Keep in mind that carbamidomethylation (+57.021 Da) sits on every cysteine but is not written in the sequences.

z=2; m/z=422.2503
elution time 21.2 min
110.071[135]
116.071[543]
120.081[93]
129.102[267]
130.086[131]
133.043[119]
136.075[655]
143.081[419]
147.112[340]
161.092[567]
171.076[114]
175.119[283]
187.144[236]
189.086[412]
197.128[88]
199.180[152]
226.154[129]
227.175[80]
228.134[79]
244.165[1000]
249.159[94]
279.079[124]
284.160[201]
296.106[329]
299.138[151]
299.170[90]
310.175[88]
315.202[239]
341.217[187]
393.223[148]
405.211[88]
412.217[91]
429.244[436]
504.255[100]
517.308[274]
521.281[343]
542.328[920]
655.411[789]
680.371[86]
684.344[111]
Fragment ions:
* 147.112 = y1
* 244.165 = y2
* 315.202 = y3
* 429.244 = y4
* 542.328 = y5
* 655.411 = y6
* 189.086 = b2
* 129.102 = y1-H2O
* 130.086 = y1-NH3
* 226.154 = y2-H2O
* 412.217 = y4-NH3
* 171.076 = b2-H2O
* 284.160 = b3-H2O
* 161.092 = a2
* 199.180 = II-CO internal
* 227.175 = II internal
* 228.134 = IN internal
* 299.170 = INA internal
* 341.217 = IIN internal
Sequences that fit:
1. STIINAPK [0.99]
Chemical formula: C37H66N10O12
Calculated mass: 842.4862 Da
Explained intensity: 58%
Bonds covered: 6 of 7
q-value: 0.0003
Source protein: Trichohyalin-like (LOC116294146, A0A6P8HY01)
Residues: 60-67

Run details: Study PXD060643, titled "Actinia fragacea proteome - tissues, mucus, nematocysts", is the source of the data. Sampled organism(s): Actinia fragacea. Conditions of this sample: material: nematocysts; extract: SDT buffer protein extract, trypsin digest. Protease for the digest: trypsin. Which instrument? Q Exactive HF.